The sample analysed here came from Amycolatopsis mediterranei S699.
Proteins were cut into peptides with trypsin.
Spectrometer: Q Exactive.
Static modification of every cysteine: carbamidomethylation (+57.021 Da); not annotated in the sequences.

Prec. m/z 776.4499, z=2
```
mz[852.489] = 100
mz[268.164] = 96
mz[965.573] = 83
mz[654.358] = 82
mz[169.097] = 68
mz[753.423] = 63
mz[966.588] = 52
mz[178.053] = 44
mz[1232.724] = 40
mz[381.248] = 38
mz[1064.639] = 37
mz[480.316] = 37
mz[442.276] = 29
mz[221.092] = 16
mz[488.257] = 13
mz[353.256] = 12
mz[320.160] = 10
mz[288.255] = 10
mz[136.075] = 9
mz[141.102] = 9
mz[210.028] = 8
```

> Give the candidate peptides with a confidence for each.
YGVPAVIVVPDVAPR
Est. probability: 99%
Competing matches: none in contention

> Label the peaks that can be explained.
136.075  imm(Y)
141.102  int. PA-CO
169.097  int. PA
221.092  b2
268.164  int. VPA
320.160  b3
381.248  int. PAVI
442.276  y4
480.316  int. PAVIV
488.257  b5
654.358  y6
753.423  y7
852.489  y8
965.573  y9
1064.639  y10
1232.724  y12

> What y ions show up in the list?
y4, y6, y7, y8, y9, y10 and y12.

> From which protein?
threonine ammonia-lyase (RAM_44045, A0A9R0UDT4), residues 89 to 103.